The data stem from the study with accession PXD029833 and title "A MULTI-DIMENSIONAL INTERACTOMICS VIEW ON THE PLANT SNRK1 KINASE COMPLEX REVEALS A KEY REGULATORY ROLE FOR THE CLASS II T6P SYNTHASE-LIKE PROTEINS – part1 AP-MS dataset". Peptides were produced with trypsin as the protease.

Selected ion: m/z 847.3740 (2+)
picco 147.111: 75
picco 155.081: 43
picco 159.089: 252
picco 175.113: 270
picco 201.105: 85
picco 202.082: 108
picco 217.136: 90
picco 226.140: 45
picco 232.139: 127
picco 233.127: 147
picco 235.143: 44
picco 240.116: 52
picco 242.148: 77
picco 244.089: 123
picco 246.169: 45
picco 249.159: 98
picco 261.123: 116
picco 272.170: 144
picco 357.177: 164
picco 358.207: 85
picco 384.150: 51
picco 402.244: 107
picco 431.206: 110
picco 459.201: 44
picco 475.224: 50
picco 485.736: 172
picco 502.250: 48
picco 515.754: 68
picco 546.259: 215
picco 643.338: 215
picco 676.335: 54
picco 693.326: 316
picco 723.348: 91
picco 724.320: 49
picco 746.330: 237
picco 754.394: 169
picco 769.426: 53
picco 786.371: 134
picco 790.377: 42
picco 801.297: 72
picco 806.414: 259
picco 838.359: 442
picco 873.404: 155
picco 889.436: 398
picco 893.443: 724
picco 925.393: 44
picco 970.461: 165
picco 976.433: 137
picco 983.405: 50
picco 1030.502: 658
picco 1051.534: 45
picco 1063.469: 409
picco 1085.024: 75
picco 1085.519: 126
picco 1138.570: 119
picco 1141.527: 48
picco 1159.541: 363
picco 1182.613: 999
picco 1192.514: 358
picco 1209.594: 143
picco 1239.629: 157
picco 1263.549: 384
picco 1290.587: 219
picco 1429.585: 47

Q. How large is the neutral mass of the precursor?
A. It is 1692.733 Da, since (m/z − 1.00728) × 2 gives that value.

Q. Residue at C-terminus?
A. Arginine, i.e. R.

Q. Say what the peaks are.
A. 232.14 = y2; 475.22 = y4; 515.75 = y9++; 546.26 = y5; 693.33 = y6; 746.33 = y13++; 801.30 = b7; 806.41 = y7; 838.36 = p-H2O++; 893.44 = y8; 983.41 = b9-H2O; 1030.50 = y9; 1141.53 = y10-H2O; 1159.54 = y10; 1290.59 = y11

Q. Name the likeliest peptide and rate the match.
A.
  AMSNMEHSLFANEGR (confidence 0.99)

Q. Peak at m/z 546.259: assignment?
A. Peak m/z 546.259 -> y5: the last 5 residues (ANEGR), charge 1+.

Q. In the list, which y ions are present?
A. y2, y4, y5, y6, y7, y8, y9, y10, y11 and y13.

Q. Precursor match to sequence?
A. The error is -0.8 ppm relative to the theoretical m/z of 847.3747.